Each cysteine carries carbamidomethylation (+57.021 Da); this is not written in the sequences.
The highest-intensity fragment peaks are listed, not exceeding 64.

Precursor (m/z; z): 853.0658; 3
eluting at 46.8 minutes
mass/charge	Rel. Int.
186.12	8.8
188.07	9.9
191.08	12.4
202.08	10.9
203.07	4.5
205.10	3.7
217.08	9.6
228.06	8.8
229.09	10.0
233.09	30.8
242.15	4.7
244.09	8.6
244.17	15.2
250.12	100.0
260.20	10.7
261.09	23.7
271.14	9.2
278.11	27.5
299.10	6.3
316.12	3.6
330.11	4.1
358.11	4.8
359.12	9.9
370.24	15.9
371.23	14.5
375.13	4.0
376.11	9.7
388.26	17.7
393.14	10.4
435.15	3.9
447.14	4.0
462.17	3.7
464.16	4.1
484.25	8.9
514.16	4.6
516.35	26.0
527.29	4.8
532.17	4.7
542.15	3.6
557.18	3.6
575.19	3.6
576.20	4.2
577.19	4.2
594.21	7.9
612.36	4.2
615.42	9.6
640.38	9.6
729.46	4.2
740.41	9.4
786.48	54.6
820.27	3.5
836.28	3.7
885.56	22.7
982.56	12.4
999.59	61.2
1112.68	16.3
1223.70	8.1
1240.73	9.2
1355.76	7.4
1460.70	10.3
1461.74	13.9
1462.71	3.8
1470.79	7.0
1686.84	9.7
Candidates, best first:
1. NYDSNNYSEDDQINVGNVKQLK	almost certain, 99%
PTMs: none
Formula: C107H165N31O42
Theoretical neutral mass: 2556.1728 Da
Precursor mass error: +1.1 ppm
Protein match: Methanol dehydrogenase (Cytochrome) large subunit apoprotein (SAMN04488557_2193, A0A1I7NHC5)
Position in protein: 52-73
Order not fixed by the main ion series: N1-Y2, S4-N5, N6-Y7, S8-E9, L21-K22
Matched peaks:
  202.08 int. SN
  203.07 int. DS
  217.08 int. SE
  229.09 int. NN
  242.15 int. QI
  244.09 int. DQ
  250.12 a2
  260.20 y2
  261.09 b2-NH3
  271.14 int. NVG
  278.11 b2
  316.12 int. SNN
  359.12 int. DDQ
  370.24 y3-H2O
  371.23 y3-NH3
  375.13 b3-H2O
  376.11 b3-NH3
  388.26 y3
  393.14 b3
  447.14 int. SEDD
  462.17 b4-H2O
  516.35 y4
  576.20 b5-H2O
  577.19 b5-NH3
  594.21 b5
  612.36 y11-NH3++
  615.42 y5
  729.46 y6
  786.48 y7
  885.56 y8
  982.56 y9-NH3
  999.59 y9
  1112.68 y10
  1223.70 y11-NH3
  1240.73 y11
  1355.76 y12
  1470.79 y13
  1686.84 y15

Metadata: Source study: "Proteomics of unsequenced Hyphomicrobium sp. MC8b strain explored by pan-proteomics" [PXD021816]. Species sampled: Hyphomicrobium sp. MC8b. Experimental condition: strain: MC8b; material: cells; medium: mineral minimal medium; time: exponential phase; genome: PRJEB40967. The proteins had been digested by trypsin. What were the spectra measured on? Q Exactive HF.